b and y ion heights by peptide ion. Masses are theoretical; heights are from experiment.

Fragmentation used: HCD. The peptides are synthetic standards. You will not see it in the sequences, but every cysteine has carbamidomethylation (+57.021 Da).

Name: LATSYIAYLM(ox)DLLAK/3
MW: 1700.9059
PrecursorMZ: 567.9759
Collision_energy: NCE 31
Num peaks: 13
147.1128 23 y1
218.1499 23 y2
331.2340 18 y3
353.6938 7 y6^2
410.2359 31 y7^2
444.3181 12 y4
491.7675 20 y8^2
536.2715 10 b5
559.3450 35 y5
706.3804 100 y6
819.4645 58 y7
982.5278 25 y8
1053.5649 13 y9

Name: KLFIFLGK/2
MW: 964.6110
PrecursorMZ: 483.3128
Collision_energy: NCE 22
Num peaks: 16
147.1128 11 y1
204.1343 21 y2
242.1863 22 b2
317.2183 9 y3
362.7232 1 y6^2
381.7493 1 b6^2
389.2547 7 b3
419.2653 2 y7^2
464.2867 18 y4
502.3388 8 b4
577.3708 18 y5
649.4072 6 b5
724.4392 100 y6
762.4913 11 b6
819.5127 9 b7
837.5233 88 y7

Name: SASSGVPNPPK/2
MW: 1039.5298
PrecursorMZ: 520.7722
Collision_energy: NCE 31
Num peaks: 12
147.1128 30 y1
159.0764 59 b2
244.1656 17 y2
246.1084 12 b3
341.2183 58 y3
455.2613 8 y4
489.2303 8 b6
552.3140 100 y5
651.3824 13 y6
708.4039 36 y7
795.4359 38 y8
882.4680 46 y9

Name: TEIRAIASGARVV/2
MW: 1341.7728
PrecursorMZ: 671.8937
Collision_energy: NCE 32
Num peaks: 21
118.0863 1 y1
217.1547 2 y2
231.0975 8 b2
344.1816 1 b3
450.2509 1 b9^2
500.2827 4 b4
501.3144 2 y5
556.8486 100 y11^2
563.8200 25 b11^2
571.3198 1 b5
588.3464 4 y6
613.3542 6 b12^2
621.3699 1 y12^2
659.3835 8 y7
684.4039 3 b6
755.4410 2 b7
772.4676 6 y8
842.4730 2 b8
843.5047 11 y9
899.4945 3 b9
970.5316 3 b10

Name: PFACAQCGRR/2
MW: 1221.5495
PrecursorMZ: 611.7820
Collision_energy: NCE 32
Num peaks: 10
175.1190 100 y1
245.1284 67 b2
316.1656 22 b3
476.1962 22 b4
489.7215 30 y8^2
548.2722 16 y4
563.2557 49 y9^2
892.3440 20 b8
978.4356 13 y8
1048.4452 23 b9

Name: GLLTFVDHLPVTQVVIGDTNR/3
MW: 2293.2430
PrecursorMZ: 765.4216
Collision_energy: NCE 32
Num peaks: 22
171.1128 13 b2
175.1190 28 y1
284.1969 9 b3
338.1747 8 y6^2
385.2445 12 b4
390.2096 52 y3
505.2365 13 y4
547.3057 7 b10^2
562.2579 99 y5
647.3637 7 b12^2
675.3420 97 y6
711.3930 14 b13^2
760.9272 9 b14^2
774.4105 100 y7
873.4789 36 y8
883.4672 18 b8
996.5513 39 b9
1001.5374 10 y9
1102.5851 8 y10
1192.6725 22 b11
1298.7063 26 y12
1421.7787 11 b13

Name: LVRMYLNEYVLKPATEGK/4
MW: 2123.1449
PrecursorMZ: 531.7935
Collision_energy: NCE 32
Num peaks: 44
147.1128 11 y1
185.1341 3 b3^2
204.1343 23 y2
213.1598 8 b2
250.6543 1 b4^2
301.6609 12 y6^2
314.8588 1 y9^3
332.1860 4 b5^2
333.1768 4 y3
365.7083 10 y7^2
369.2133 1 y10^3
369.2609 9 b3
388.7280 2 b6^2
422.2504 11 y8^2
434.2245 8 y4
445.7495 4 b7^2
471.7846 29 y9^2
500.3014 11 b4
505.2617 6 y5
508.2865 1 b12^3
510.2708 9 b8^2
553.3162 39 y10^2
591.8024 2 b9^2
602.3144 100 y6
617.8375 17 y11^2
638.0048 11 y16^3
641.3367 2 b10^2
660.0204 1 b17^3
663.3647 60 b5
671.0275 13 y17^3
674.8590 27 y12^2
697.8787 1 b11^2
730.4094 23 y7
731.4010 13 y13^2
776.4487 24 b6
812.9327 2 y14^2
843.4935 26 y8
878.4529 1 y15^2
890.4917 13 b7
942.5618 8 y9
1019.5342 9 b8
1105.6252 4 y10
1182.5975 2 b9
1281.6660 2 b10

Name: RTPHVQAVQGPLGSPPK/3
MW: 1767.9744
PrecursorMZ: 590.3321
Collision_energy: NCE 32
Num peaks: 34
147.1128 10 y1
171.1128 1 y3^2
244.1656 17 y2
246.6375 29 b4^2
258.1561 4 b2
296.1717 10 b5^2
341.2183 80 y3
348.2080 4 y7^2
360.2010 81 b6^2
395.7196 100 b7^2
428.2504 5 y4
445.2538 23 b8^2
485.2718 11 y5
492.2677 43 b4
509.2831 17 b9^2
537.7938 22 b10^2
586.3202 4 b11^2
591.3362 53 b5
598.3559 4 y6
639.3643 2 y13^2
642.8622 5 b12^2
671.3729 4 b13^2
695.4086 16 y7
714.8890 2 b14^2
719.3947 6 b6
752.4301 40 y8
790.4318 12 b7
880.4887 23 y9
889.5002 16 b8
979.5571 10 y10
1017.5588 8 b9
1050.5942 14 y11
1074.5803 6 b10
1178.6528 2 y12